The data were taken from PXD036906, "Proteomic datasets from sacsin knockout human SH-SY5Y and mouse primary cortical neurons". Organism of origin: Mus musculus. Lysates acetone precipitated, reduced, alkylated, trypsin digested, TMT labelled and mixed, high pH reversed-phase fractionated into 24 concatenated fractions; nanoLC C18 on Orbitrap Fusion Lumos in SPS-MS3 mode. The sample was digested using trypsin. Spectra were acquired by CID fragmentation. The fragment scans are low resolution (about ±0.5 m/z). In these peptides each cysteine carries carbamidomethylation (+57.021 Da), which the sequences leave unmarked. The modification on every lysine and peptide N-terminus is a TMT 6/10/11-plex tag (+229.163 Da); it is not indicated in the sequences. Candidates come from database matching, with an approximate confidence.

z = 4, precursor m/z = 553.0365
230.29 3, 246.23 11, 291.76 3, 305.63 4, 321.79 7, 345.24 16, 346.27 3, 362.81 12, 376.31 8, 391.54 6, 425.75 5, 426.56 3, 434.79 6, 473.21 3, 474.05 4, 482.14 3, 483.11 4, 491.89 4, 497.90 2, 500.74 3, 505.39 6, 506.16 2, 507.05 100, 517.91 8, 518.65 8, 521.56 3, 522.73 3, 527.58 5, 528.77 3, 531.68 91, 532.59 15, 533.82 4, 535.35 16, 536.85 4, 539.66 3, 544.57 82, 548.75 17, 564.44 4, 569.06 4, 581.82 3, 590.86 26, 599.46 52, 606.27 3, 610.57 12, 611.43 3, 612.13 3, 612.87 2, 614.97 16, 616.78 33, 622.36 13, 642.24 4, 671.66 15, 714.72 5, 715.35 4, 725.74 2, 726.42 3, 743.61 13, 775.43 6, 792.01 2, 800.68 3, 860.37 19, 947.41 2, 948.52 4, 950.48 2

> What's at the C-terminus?
Lysine, i.e. K.

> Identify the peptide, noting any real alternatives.
DQHNGSLTDPSSVHEK (prob. 0.99)

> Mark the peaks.
b1 345.24; b4²⁺ 362.81; y1 376.31; b2 473.21; y2 505.39; y7²⁺ 507.05; p-H2O⁴⁺ 548.75; y8²⁺ 564.44; b9²⁺ 599.46; b3 610.57; b3 isotope 611.43; y9²⁺ 614.97; y15³⁺ 622.36; y10²⁺ 671.66; y12²⁺ 743.61; y13²⁺ 800.68